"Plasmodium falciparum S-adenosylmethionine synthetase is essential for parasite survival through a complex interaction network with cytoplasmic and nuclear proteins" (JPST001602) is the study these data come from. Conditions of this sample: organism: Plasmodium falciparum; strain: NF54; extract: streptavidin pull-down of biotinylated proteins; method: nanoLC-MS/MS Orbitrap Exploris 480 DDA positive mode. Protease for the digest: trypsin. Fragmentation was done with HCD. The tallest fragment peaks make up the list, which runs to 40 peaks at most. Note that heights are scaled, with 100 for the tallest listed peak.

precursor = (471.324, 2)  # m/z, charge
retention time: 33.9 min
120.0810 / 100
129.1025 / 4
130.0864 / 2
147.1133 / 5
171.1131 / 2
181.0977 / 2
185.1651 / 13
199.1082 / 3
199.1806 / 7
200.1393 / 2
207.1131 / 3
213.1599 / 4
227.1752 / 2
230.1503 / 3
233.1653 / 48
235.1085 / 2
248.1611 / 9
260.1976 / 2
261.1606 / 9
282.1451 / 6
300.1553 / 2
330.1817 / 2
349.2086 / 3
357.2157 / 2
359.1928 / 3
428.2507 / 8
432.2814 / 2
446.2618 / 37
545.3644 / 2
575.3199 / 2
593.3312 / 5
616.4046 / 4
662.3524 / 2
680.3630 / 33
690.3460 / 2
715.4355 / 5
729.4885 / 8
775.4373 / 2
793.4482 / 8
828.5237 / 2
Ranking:
#1 VIIALTAIK (prob. 90%)
Modifications: none | Theoretical neutral mass: 940.6321 Da | Intensity explained: 13% | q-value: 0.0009
Marked peaks: 147.1133 [y1] | 260.1976 [y2] | 432.2814 [y4] | 545.3644 [y5] | 616.4046 [y6] | 729.4885 [y7] | 213.1599 [b2] | 129.1025 [y1-H2O] | 130.0864 [y1-NH3] | 185.1651 [a2]